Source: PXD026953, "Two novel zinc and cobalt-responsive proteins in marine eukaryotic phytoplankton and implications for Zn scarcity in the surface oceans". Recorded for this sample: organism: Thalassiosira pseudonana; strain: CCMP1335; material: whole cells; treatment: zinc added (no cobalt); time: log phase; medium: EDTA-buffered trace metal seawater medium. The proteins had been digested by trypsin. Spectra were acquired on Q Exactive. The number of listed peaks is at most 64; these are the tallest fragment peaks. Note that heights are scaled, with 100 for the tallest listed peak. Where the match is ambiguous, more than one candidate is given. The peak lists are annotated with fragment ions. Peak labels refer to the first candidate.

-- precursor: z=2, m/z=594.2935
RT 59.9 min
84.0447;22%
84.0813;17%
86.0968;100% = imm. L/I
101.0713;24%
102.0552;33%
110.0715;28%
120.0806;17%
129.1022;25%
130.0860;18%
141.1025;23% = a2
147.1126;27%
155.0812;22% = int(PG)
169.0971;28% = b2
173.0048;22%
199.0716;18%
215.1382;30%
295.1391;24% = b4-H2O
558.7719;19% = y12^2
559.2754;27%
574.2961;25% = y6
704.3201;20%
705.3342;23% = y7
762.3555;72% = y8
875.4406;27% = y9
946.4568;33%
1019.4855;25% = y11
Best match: APGSIGMGTSPGR (very high)
Mods: none
Monoisotopic mass: 1186.5765 Da
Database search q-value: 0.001
Protein match: Large ribosomal subunit protein uL3c (rpl3, A0T0X2)